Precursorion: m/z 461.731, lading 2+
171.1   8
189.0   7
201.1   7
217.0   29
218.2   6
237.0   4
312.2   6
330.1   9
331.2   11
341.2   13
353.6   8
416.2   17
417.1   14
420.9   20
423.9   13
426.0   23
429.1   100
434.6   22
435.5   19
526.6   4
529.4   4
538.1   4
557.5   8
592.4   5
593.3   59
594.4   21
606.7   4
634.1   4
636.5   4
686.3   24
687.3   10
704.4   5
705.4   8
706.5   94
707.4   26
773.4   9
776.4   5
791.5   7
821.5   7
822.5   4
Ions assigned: a(2) 189.0; y(2)-NH3 201.1; b(2) 217.0; b(3)-H2O 312.2; b(3) 330.1; y(3) 331.2; b(5) 592.4; y(5) 593.3; y(5) 13C 594.4; b(6) 705.4; y(6) 706.5; y(6) 13C 707.4; b(7) 776.4; y(7) 821.5; y(7) 13C 822.5
Potential peptides: {"TDLN(+0.98)M(+15.99)LAK": 0.99}
Molecular formula: C38H67N9O15S
Matched intensity: 46%
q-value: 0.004
Neutral mass: 921.447 Da
Residues the ladder does not order: N4-M5

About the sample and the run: The sample material stems from Arabidopsis thaliana. Cleaved with trypsin. The instrument used was LTQ Orbitrap Velos. Expect fragment mass errors of up to 0.5 m/z.